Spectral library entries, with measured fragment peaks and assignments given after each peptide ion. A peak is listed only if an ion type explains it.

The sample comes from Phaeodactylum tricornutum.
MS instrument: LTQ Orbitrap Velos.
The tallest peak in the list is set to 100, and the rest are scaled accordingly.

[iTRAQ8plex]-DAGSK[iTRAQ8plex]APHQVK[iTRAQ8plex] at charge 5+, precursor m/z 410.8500
> 110.071 ... 17% <imm(H)>
> 305.215 ... 20% <whole tag>
> 408.255 ... 32% <y4^2>
> 420.237 ... 100% <b1>
> 451.314 ... 45% <y1>
> 456.781 ... 44% <y5^2>
> 472.636 ... 12% <y7^3>
> 492.299 ... 18% <y6^2>
> 501.646 ... 23% <y8^3>
> 520.652 ... 68% <y9^3>
> 534.319 ... 13% <b5^2>
> 544.330 ... 37% <y10^3>
> 548.296 ... 20% <b3>
> 550.383 ... 37% <y2>
> 661.417 ... 15% <y3-NH3>
> 678.444 ... 34% <y3>
Certainty: 0.99

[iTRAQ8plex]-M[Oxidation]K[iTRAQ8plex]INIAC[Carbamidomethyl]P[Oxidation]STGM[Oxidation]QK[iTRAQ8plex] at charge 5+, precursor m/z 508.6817
> 305.215 ... 15% <whole tag>
> 442.775 ... 100% <b2^2>
> 451.316 ... 52% <y1>
> 452.246 ... 11% <b1>
> 499.317 ... 36% <b3^2>
> 556.339 ... 97% <b4^2>
> 562.346 ... 19% <y2-NH3>
> 579.375 ... 17% <y2>
> 612.882 ... 17% <b5^2>
> 648.399 ... 10% <b6^2>
> 719.434 ... 7% <y4-CH4SO>
> 783.432 ... 14% <y4>
> 884.476 ... 8% <y5>
Certainty: 0.99

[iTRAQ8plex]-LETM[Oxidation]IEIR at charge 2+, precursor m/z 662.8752
> 102.055 ... 1% <imm(E)>
> 158.093 ... 2% <y1-NH3>
> 175.119 ... 9% <y1>
> 271.176 ... 2% <y2-NH3>
> 288.203 ... 19% <y2>
> 305.213 ... 1% <whole tag>
> 400.223 ... 1% <y3-NH3>
> 418.293 ... 9% <b1>
> 547.336 ... 6% <b2>
> 613.367 ... 2% <y5-CH4SO>
> 630.375 ... 8% <b3-H2O>
> 630.875 ... 100% <precursor-CH4SO^2>
> 648.385 ... 3% <b3>
> 653.873 ... 2% <precursor-H2O^2>
> 714.413 ... 8% <y6-CH4SO>
> 731.423 ... 2% <b4-CH4SO>
> 778.415 ... 2% <y6>
> 795.420 ... 3% <b4>
> 843.458 ... 13% <y7-CH4SO>
> 907.456 ... 4% <y7>
> 973.548 ... 9% <b6-CH4SO>
> 1037.547 ... 4% <b6>
Certainty: 0.99

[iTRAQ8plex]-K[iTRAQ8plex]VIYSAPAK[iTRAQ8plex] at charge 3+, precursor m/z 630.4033
> 136.076 ... 13% <imm(Y)>
> 305.215 ... 9% <whole tag>
> 310.206 ... 30% <y3^2>
> 345.726 ... 8% <y4^2>
> 369.256 ... 55% <b1^2>
> 418.791 ... 81% <b2^2>
> 451.315 ... 43% <y1>
> 475.333 ... 80% <b3^2>
> 522.353 ... 22% <y2>
> 556.866 ... 46% <b4^2>
> 591.375 ... 23% <b5-H2O^2>
> 600.383 ... 46% <b5^2>
> 619.406 ... 100% <y3>
> 626.895 ... 30% <b6-H2O^2>
> 635.900 ... 37% <b6^2>
> 690.441 ... 19% <y4>
> 719.947 ... 8% <b8^2>
> 737.513 ... 9% <b1>
> 777.477 ... 29% <y5>
> 836.563 ... 10% <b2>
> 940.539 ... 37% <y6>
> 949.659 ... 9% <b3>
> 1053.626 ... 15% <y7>
> 1152.684 ... 9% <y8>
Certainty: 0.99

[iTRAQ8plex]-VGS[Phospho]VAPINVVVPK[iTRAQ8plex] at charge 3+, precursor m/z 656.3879
> 183.149 ... 11% <int(PI-CO)>
> 186.124 ... 5% <int(NV-CO)>
> 211.144 ... 4% <int(PI)>
> 214.119 ... 5% <int(NV)>
> 274.688 ... 21% <y2^2>
> 325.187 ... 37% <int(PIN)>
> 396.225 ... 2% <int(APIN)>
> 404.281 ... 6% <b1>
> 424.256 ... 8% <int(PINV)>
> 451.316 ... 19% <y1>
> 461.301 ... 4% <b2>
> 530.322 ... 4% <b3-H3PO4>
> 548.368 ... 100% <y2>
> 629.390 ... 14% <b4-H3PO4>
> 647.437 ... 18% <y3>
> 700.427 ... 29% <b5-H3PO4>
> 746.504 ... 11% <y4>
> 798.404 ... 60% <b5>
> 910.566 ... 4% <b7-H3PO4>
> 1008.542 ... 8% <b7>
> 1024.609 ... 9% <b8-H3PO4>
> 1122.583 ... 24% <b8>
> 1221.649 ... 5% <b9>
Certainty: 0.99